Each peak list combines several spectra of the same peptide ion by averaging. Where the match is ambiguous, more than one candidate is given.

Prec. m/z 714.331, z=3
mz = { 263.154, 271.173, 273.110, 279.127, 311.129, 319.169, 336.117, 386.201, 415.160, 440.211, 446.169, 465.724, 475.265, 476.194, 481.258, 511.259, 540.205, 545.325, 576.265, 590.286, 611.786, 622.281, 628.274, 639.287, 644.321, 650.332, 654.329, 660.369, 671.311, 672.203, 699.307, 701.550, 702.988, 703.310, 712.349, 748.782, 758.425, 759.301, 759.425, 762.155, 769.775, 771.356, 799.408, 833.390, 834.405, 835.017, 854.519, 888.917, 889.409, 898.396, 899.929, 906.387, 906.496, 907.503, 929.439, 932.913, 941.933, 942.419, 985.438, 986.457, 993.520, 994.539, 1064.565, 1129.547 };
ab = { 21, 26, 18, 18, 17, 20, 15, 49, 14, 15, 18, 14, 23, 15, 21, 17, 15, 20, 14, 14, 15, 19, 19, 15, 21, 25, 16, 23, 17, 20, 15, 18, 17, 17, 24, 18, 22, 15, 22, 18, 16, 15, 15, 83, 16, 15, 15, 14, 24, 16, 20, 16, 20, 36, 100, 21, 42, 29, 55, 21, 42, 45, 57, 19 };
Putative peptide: ATSSEGADDGWASFVDELKR - 90%
Elemental formula: C91H137N25O35
Theoretical neutral mass: 2139.9709 Da
Peaks accounted for: 476.19 b5, 545.33 y4, 654.33 y11^2, 660.37 y5, 759.43 y6, 833.39 y15^2, 888.92 y16-H2O^2, 889.41 y16-NH3^2, 906.50 y7, 932.91 y17-NH3^2, 993.52 y8, 994.54 y8 M+1, 1064.57 y9

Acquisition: This one is from Zea mays. The fragmentation method was CID.